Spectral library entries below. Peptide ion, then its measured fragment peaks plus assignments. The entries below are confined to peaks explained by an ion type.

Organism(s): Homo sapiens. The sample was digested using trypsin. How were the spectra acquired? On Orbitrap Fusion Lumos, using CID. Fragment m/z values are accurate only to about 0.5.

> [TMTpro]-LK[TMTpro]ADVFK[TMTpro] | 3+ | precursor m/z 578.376
418.2,6% (b1)
425.9,8% (b2++)
451.3,12% (y1)
461.4,7% (b3++)
518.9,100% (b4++)
568.3,17% (b5++)
598.3,10% (y2)
599.3,3% (y2 13C)
658.5,11% (y6++)
697.4,40% (y3)
698.4,12% (y3 13C)
812.5,4% (y4)
883.5,4% (y5)
Certainty: very high, 99%

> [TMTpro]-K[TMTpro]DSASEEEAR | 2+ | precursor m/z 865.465
375.2,33% (y3)
504.2,11% (y4)
709.4,25% (a1)
737.5,11% (b1)
742.8,11% (b8++)
778.4,13% (b9++)
835.5,23% (b2-NH3)
852.5,100% (b2)
853.4,17% (b2 13C)
856.6,91% (parent-H2O++)
878.4,98% (y8)
879.3,16% (y8 13C)
993.4,23% (y9)
1226.6,23% (b6)
1355.6,13% (b7)
1484.8,34% (b8)
1485.7,9% (b8 13C)
Certainty: very high, 99%

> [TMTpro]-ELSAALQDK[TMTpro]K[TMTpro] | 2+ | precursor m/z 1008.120
434.4,12% (b1)
451.2,16% (y1)
547.4,11% (b2)
634.3,18% (b3)
776.4,28% (b5)
883.6,100% (y2)
884.6,14% (y2 13C)
889.5,32% (b6)
998.5,10% (y3)
999.3,20% (parent-H2O++)
1017.5,14% (b7)
1126.7,27% (y4)
1132.6,84% (b8)
1133.5,26% (b8 13C)
1239.8,15% (y5)
1310.8,16% (y6)
1468.8,23% (y8)
1469.9,9% (y8 13C)
1581.9,21% (y9)
1582.7,10% (y9 13C)
Certainty: very high, 99%